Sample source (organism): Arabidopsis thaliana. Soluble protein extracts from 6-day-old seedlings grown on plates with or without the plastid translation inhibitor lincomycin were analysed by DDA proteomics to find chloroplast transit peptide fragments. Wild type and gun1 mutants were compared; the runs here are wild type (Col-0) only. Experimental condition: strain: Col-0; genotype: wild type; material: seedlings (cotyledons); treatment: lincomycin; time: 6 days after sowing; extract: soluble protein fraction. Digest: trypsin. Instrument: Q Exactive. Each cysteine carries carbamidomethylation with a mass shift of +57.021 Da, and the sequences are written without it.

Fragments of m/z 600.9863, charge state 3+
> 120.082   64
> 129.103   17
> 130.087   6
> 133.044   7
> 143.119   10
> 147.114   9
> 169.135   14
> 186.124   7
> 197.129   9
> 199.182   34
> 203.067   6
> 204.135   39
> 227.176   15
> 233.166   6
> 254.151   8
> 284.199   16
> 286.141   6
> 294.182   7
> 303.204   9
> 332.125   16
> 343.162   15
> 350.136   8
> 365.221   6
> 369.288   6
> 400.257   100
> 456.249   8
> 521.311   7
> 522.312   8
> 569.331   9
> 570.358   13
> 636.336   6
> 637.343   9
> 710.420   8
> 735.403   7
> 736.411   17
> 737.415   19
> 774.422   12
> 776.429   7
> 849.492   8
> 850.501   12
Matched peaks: 129.103 [y1-H2O], 130.087 [y1-NH3], 133.044 [imm(C(cam))], 147.114 [y1], 169.135 [int. PV-CO], 186.124 [y2-H2O], 197.129 [int. PV], 199.182 [a2], 204.135 [y2], 227.176 [b2], 254.151 [int. PVG], 284.199 [b3], 286.141 [int. LGD], 303.204 [y3], 343.162 [int. GLGD], 400.257 [y4], 569.331 [b6], 570.358 [y6], 710.420 [y8-CH4SO], 774.422 [y8]
Proposed peptide: ILGLGDLGCQGM[+15.9949]GIPVGK
Posterior probability: 99%
Mods: oxidation on M12
Molecular formula: C77H133N21O24S2
Error: +5.4 ppm
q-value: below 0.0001
Measured neutral mass: 1799.937 Da
Residues whose order the peaks leave open: L4-D6, L7-Q10, G11-M12, G13-I14